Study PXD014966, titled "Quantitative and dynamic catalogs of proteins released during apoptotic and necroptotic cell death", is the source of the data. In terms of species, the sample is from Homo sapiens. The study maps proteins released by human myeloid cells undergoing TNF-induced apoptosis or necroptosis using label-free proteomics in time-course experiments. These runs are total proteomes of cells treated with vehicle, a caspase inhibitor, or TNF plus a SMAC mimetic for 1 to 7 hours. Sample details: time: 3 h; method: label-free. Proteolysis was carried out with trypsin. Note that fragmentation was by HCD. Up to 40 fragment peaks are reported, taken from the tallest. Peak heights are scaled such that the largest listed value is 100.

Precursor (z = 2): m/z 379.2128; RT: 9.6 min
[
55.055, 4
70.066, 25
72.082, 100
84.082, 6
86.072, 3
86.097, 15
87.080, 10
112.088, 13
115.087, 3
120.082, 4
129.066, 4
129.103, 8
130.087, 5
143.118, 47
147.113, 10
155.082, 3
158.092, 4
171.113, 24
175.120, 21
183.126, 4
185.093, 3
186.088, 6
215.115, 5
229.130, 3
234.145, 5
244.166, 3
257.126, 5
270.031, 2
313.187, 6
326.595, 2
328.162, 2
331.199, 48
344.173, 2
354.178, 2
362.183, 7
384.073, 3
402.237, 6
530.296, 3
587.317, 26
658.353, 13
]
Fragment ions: [(72.082, "V immonium"), (331.199, "y3"), (143.118, "a2"), (587.317, "y7"), (70.066, "P immonium"), (171.113, "b2"), (658.353, "y8"), (147.113, "y1"), (129.103, "y1-18"), (84.082, "K-17 immonium"), (402.237, "y4"), (186.088, "AGG internal"), (313.187, "y3-18"), (257.126, "AGGA internal"), (234.145, "y2"), (130.087, "y1-17"), (129.066, "AG internal"), (530.296, "y6"), (185.093, "PS internal")]
Proposed sequence: VAGGAAPSK
Match confidence: high
Alternative assignments: nothing close
Mods: none; Elemental formula: C32H56N10O11; Theoretical neutral mass: 756.4130 Da; Bond coverage: 7 of 8